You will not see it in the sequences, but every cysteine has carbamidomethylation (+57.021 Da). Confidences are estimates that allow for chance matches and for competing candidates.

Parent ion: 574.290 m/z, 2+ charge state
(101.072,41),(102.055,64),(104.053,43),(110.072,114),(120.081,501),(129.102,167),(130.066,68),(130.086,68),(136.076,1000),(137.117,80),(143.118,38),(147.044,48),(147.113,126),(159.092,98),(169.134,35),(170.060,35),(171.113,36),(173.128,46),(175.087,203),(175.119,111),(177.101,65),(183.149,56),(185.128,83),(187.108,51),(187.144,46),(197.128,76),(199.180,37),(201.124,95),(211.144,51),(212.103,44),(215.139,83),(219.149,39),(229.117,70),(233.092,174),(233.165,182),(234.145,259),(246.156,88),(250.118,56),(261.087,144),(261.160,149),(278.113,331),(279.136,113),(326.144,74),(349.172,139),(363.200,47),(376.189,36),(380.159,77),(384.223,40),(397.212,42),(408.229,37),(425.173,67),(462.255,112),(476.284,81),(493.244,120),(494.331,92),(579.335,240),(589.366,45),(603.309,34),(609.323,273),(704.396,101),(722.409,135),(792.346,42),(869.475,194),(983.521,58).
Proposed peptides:
1) YNFLFLDSK selected as M+1, 90%
Chemical formula: C56H79N11O15
Monoisotopic mass: 1145.5757 Da
Share of listed intensity explained: 58%
Bonds covered: 8 of 8
Protein's organism: Homo sapiens
Neutral mass: 1146.565 Da (M+1 peak)
Residues the ladder does not order: none
Ions assigned: imm(F) 120.081, y1-H2O 129.102, y1-NH3 130.086, imm(Y) 136.076, y1 147.113, internal-LD-CO 201.124, internal-LD 229.117, internal-FL-CO 233.165, y2 234.145, a2 250.118, b2-NH3 261.087, internal-FL 261.160, b2 278.113, y3 349.172, internal-FLD 376.189, internal-FLF 408.229, y4 462.255, y5 609.323, y6-H2O 704.396, y6 722.409, y7 869.475, y8 983.521

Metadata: Taxon: Homo sapiens. Enzyme used for proteolysis: trypsin. For these spectra the fragmentation method was HCD.